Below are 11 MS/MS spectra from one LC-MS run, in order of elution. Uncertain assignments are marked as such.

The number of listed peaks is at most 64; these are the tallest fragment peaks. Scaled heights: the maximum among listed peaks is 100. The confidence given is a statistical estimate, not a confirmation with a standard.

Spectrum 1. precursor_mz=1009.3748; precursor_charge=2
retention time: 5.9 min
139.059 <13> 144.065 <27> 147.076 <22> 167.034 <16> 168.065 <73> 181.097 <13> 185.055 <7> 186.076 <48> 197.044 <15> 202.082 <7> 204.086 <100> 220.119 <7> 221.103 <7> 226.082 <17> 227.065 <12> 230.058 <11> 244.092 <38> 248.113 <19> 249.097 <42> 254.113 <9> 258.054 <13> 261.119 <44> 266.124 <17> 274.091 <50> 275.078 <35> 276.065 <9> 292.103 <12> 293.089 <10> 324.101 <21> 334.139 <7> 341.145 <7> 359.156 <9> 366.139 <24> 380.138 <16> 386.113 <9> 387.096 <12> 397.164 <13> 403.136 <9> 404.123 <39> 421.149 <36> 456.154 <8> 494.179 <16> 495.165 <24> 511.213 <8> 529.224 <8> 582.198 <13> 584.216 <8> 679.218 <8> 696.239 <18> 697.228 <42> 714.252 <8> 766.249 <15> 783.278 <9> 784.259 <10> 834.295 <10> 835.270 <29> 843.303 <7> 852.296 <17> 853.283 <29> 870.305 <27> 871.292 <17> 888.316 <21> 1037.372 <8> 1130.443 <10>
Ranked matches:
1. QHMDSDSSPSSSSTYC(+57.02)NQ (probable)
Modified residues: carbamidomethylation on C16 | Organism: Homo sapiens
Peak annotations:
y1+: 147.08
y2+: 261.12
y3+: 421.15
y4+: 584.22
y10+: 1130.44
b2+: 266.12
b3+: 397.16
b6+: 714.25
b8+: 888.32
y2-NH3+: 244.09
y3-H2O+: 403.14
y3-NH3+: 404.12
b2-H2O+: 248.11
b2-NH3+: 249.10
b3-NH3+: 380.14
b4-H2O+: 494.18
b4-NH3+: 495.17
b5-NH3+: 582.20
b6-H2O+: 696.24
b6-NH3+: 697.23
b7-H2O+: 783.28
b7-NH3+: 784.26
b8-H2O+: 870.31
b8-NH3+: 871.29
int C(+57.02)N: 275.08
int YC(+57.02): 324.10
int SSPS: 359.16

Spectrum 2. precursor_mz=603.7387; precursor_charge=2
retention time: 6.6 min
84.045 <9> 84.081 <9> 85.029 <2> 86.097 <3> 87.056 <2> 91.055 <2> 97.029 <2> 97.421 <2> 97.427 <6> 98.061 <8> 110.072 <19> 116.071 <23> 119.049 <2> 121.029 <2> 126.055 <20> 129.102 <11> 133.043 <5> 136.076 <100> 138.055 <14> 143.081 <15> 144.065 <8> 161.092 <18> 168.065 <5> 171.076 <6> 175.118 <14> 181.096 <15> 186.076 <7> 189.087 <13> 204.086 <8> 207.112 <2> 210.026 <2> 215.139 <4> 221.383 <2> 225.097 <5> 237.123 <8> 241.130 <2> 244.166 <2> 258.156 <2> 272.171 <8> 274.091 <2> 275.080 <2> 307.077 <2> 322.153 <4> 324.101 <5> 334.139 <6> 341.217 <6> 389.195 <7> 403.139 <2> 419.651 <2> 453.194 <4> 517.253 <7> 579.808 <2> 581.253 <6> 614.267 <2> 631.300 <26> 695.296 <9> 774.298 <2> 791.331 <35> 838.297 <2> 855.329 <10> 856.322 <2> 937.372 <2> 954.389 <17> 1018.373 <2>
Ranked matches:
1. STYC(+57.02)NQMM(+15.99)R (probable)
2. STYC(+57.02)NQM(+15.99)MR (outside chance)
The doubt is over which residue is modified.
Modified residues: carbamidomethylation on C4 and oxidation on M8 | Organism: Homo sapiens
Peak annotations, taking the likeliest candidate:
y1+: 175.12
y2+: 322.15
y3+: 453.19
y4+: 581.25
y5+: 695.30
y6+: 855.33
b2+: 189.09
y2-CH4SO+: 258.16
y3-CH4SO+: 389.20
y4-CH4SO+: 517.25
y5-CH4SO+: 631.30
y6-CH4SO+: 791.33
y6-NH3+: 838.30
y6-NH3++: 419.65
y7-CH4SO+: 954.39
b2-H2O+: 171.08
b3-H2O+: 334.14
a2+: 161.09
int C(+57.02)NQ: 403.14
immonium Q-NH3: 84.05
immonium N: 87.06
immonium C(cam): 133.04
immonium Y: 136.08

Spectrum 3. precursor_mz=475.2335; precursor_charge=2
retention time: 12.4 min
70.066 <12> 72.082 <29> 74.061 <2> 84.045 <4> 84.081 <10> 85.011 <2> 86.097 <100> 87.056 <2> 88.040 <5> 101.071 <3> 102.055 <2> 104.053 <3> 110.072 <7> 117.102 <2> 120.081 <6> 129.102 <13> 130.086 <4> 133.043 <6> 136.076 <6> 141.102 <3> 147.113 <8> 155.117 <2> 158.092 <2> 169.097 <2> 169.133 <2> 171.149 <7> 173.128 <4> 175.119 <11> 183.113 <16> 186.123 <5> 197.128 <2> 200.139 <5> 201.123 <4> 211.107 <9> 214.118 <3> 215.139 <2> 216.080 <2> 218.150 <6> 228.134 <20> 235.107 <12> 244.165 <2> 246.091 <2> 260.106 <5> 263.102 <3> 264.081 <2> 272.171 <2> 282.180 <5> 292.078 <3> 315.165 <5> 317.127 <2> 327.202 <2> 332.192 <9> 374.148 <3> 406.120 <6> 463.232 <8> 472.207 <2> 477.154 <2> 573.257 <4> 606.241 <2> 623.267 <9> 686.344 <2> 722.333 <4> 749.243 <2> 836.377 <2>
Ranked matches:
1. LNVC(+57.02)MNAK (secure)
Modified residues: carbamidomethylation on C4
Peak annotations:
y1+: 147.11
y2+: 218.15
y3+: 332.19
y4+: 463.23
y5+: 623.27
y6+: 722.33
y7+: 836.38
b2+: 228.13
b3+: 327.20
y1-H2O+: 129.10
y1-NH3+: 130.09
y2-NH3+: 201.12
y3-NH3+: 315.17
y5-NH3+: 606.24
b2-NH3+: 211.11
a2+: 200.14
int NV-CO: 186.12
int NV: 214.12
int MN: 246.09
int VC(+57.02): 260.11
int C(+57.02)M-CO: 264.08
int C(+57.02)M: 292.08
int MNA: 317.13
int NVC(+57.02): 374.15
int C(+57.02)MN: 406.12
int C(+57.02)MNA: 477.15
immonium V: 72.08
immonium K-NH3: 84.08
immonium L/I: 86.10
immonium N: 87.06
immonium M: 104.05
immonium C(cam): 133.04

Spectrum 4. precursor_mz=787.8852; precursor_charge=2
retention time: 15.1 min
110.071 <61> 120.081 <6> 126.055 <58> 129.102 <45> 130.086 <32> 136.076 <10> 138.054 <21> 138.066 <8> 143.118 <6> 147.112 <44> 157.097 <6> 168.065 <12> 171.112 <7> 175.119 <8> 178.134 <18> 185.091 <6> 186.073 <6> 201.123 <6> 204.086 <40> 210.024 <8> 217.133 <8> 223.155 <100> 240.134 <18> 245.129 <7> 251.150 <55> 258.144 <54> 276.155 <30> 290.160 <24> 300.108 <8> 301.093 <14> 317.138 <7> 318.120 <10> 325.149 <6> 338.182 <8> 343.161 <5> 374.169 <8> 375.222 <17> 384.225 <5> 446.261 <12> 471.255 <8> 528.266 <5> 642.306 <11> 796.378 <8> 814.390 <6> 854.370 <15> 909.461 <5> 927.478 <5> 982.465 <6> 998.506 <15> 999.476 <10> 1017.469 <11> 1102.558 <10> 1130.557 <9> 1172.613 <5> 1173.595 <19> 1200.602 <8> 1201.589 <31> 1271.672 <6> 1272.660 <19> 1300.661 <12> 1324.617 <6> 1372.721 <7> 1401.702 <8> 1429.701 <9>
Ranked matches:
1. HISPSAKPFENGQY (uncertain)
Peak annotations:
y7+: 854.37
y8+: 982.47
y12+: 1324.62
b2+: 251.15
b3+: 338.18
a2+: 223.16
int SPSA: 343.16
int PFE: 374.17
int PSAK: 384.23
immonium H: 110.07
immonium F: 120.08
immonium Y: 136.08

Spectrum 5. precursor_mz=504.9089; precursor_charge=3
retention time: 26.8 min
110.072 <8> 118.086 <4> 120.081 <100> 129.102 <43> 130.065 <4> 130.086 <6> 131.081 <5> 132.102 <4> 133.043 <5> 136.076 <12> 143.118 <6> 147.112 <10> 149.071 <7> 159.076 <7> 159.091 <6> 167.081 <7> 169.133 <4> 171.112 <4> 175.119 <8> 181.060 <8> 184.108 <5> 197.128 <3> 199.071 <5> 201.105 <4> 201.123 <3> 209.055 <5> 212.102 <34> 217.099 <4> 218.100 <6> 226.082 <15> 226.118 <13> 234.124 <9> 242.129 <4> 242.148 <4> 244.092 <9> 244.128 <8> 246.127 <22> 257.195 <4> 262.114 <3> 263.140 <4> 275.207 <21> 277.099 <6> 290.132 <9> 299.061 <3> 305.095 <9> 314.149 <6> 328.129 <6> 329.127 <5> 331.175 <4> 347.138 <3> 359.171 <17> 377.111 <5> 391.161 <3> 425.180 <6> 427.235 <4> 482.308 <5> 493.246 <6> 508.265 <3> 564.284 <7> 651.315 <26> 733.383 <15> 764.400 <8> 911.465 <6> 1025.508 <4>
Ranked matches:
1. ENFPNFLSACDKK (secure)
Modified residues: none
Peak annotations:
y1+: 147.11
y2+: 275.21
y4+: 493.25
y5+: 564.28
y6+: 651.32
y7+: 764.40
y8+: 911.47
y9+: 1025.51
b2+: 244.09
b3+: 391.16
y1-H2O+: 129.10
y1-NH3+: 130.09
y2-H2O+: 257.20
b2-H2O+: 226.08
int CDK: 347.14
int NFP: 359.17
int SACD: 377.11
immonium F: 120.08

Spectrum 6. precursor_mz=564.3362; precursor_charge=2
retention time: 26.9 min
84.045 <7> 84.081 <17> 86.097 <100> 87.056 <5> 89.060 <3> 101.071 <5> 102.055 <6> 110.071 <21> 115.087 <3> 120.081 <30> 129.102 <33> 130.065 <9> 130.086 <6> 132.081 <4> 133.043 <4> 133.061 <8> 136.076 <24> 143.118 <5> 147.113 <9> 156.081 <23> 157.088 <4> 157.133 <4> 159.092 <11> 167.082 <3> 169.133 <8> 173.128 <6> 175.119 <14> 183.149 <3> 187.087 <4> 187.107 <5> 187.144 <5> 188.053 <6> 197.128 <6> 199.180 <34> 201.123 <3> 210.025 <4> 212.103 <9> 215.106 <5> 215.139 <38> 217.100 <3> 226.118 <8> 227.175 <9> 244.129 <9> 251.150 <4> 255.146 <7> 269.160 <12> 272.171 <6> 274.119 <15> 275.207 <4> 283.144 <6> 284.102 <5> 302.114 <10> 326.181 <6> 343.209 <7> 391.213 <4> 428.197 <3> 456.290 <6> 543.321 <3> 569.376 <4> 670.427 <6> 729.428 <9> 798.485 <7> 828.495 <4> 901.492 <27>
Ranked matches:
1. LLCGATLIAPR (secure)
Modified residues: none | Organism: Homo sapiens
Peak annotations:
y1+: 175.12
y2+: 272.17
y3+: 343.21
y4+: 456.29
y5+: 569.38
y6+: 670.43
y8+: 798.49
y9+: 901.49
b2+: 227.18
y2-NH3+: 255.15
y3-NH3+: 326.18
a2+: 199.18
immonium L/I: 86.10

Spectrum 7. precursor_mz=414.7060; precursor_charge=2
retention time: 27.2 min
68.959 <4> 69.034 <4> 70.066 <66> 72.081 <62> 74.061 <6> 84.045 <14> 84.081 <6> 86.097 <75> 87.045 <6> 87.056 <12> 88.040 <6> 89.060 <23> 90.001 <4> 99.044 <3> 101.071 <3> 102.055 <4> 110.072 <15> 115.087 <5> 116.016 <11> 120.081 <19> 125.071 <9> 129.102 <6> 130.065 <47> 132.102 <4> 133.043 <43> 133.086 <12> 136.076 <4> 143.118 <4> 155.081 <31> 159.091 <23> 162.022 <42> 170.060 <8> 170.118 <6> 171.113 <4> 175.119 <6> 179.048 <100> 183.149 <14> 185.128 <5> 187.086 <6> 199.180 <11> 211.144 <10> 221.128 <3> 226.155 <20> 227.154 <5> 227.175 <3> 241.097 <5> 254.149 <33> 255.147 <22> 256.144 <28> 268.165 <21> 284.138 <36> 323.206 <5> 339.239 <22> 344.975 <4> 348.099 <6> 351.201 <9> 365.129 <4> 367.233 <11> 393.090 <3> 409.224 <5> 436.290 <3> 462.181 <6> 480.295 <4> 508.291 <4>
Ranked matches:
1. IPGVPWC(+57.02) (probable)
Modified residues: carbamidomethylation on C7 | Organism: Homo sapiens
Peak annotations:
y1+: 179.05
y2+: 365.13
y3+: 462.18
b2+: 211.14
b3+: 268.17
b4+: 367.23
a2+: 183.15
a4+: 339.24
int PGV: 254.15
int PGVP: 351.20
immonium P: 70.07
immonium V: 72.08
immonium L/I: 86.10
immonium C(cam): 133.04
immonium W: 159.09

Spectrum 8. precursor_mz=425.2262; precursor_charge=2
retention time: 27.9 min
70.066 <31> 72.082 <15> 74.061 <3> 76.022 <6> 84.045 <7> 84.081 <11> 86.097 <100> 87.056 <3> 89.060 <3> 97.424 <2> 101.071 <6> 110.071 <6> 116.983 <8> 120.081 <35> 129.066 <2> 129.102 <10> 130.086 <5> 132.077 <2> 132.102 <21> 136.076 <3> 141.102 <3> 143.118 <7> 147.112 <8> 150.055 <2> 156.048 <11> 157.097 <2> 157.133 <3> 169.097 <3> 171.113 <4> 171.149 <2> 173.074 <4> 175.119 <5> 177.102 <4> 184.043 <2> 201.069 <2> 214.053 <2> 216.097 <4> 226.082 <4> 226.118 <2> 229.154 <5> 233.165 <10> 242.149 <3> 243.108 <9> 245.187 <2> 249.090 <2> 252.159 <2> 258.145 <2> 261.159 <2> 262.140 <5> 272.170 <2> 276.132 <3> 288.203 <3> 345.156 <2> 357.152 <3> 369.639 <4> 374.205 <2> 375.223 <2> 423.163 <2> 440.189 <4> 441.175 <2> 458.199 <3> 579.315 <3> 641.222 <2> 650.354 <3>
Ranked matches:
1. NQNTFLL (favoured)
Peak annotations:
y1+: 132.10
y2+: 245.19
b2+: 243.11
b3+: 357.15
b4+: 458.20
b2-NH3+: 226.08
b4-H2O+: 440.19
b4-NH3+: 441.18
a1+: 87.06
int NT: 216.10
int FL-CO: 233.17
int FL: 261.16
immonium T: 74.06
immonium Q-NH3: 84.05
immonium L/I: 86.10
immonium Q: 101.07
immonium F: 120.08

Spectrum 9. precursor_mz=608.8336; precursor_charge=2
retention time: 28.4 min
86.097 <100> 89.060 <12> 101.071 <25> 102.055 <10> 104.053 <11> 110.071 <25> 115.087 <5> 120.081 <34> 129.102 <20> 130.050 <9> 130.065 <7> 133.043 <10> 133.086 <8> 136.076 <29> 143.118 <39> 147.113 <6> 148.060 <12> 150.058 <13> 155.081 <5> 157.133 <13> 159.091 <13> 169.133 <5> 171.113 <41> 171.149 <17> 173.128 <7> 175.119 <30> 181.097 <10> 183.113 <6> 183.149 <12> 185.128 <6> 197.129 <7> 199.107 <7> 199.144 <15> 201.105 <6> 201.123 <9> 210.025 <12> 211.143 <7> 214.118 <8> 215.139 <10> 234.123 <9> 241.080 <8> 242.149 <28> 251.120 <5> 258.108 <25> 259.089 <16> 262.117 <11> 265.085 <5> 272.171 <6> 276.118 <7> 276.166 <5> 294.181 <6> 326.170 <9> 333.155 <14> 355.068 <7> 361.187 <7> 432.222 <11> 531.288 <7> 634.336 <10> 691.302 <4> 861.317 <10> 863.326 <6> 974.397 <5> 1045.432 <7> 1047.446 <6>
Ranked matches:
1. VVVNFAPTIQE (uncertain)
Peak annotations:
y1+: 148.06
y2+: 276.12
b2+: 199.14
y1-H2O+: 130.05
y2-H2O+: 258.11
y2-NH3+: 259.09
a2+: 171.15
int NFA: 333.16
int VNF: 361.19
int VNFA: 432.22
immonium L/I: 86.10
immonium Q: 101.07
immonium E: 102.06
immonium F: 120.08

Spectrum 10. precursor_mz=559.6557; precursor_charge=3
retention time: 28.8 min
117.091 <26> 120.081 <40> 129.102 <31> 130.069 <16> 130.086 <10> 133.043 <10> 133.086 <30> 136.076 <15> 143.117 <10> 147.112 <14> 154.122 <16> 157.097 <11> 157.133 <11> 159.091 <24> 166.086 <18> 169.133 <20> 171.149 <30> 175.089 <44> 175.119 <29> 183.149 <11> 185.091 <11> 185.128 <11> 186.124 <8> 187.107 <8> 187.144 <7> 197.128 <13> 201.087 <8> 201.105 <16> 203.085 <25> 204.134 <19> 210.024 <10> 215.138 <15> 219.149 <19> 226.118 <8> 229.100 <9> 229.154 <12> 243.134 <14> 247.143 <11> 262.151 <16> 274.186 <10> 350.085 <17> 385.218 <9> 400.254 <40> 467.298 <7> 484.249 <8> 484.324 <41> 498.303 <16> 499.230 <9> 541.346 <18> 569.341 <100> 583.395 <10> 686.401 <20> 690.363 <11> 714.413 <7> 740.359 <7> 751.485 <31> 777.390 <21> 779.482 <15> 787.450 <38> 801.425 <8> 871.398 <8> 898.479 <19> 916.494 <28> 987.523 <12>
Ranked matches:
1. RVELAPLPSWQPVGK (secure)
Modified residues: none | Organism: Homo sapiens
Peak annotations:
y1+: 147.11
y2+: 204.13
y4+: 400.25
y7+: 801.43
y8+: 898.48
b3+: 385.22
b4+: 498.30
b5+: 569.34
b7+: 779.48
y1-H2O+: 129.10
y1-NH3+: 130.09
y2-H2O+: 186.12
y2-NH3+: 187.11
b2-NH3++: 120.08
a5+: 541.35
a7+: 751.49
int PSWQ: 499.23
immonium W: 159.09

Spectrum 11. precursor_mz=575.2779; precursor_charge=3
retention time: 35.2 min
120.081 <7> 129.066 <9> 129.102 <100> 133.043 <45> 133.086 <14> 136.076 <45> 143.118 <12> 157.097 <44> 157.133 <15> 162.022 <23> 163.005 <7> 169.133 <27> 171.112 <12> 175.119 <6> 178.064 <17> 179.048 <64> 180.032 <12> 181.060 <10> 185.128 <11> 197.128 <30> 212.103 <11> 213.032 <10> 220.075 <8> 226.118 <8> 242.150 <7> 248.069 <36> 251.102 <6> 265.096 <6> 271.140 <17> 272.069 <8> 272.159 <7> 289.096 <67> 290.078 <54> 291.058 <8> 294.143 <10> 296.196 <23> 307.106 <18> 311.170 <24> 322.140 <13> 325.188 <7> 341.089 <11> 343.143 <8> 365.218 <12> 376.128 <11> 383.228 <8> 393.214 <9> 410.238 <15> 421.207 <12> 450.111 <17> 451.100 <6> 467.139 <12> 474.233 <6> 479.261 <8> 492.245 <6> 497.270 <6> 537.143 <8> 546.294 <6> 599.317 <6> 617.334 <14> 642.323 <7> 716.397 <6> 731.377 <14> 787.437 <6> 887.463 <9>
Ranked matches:
1. GVNPVVSYAVALSC(+57.02)QC(+57.02) (probable)
Modified residues: carbamidomethylation on C14 and carbamidomethylation on C16
Peak annotations:
y1+: 179.05
y2+: 307.11
y3+: 467.14
b2+: 157.10
b3+: 271.14
b9+: 887.46
y2-H2O+: 289.10
y2-NH3+: 290.08
y3-NH3+: 450.11
y4-NH3+: 537.14
a2+: 129.10
int AVA: 242.15
int ALS: 272.16
int PVV: 296.20
int VNP: 311.17
int SYA: 322.14
int SC(+57.02)Q: 376.13
int PVVS: 383.23
int VNPV: 410.24
int VSYA: 421.21
int PVVSY: 546.29
immonium C(cam): 133.04
immonium Y: 136.08

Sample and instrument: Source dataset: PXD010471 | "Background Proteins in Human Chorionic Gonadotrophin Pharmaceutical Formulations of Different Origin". Organism: Homo sapiens. Proteins were cut into peptides with trypsin. Instrument = Q Exactive; fragmentation = HCD.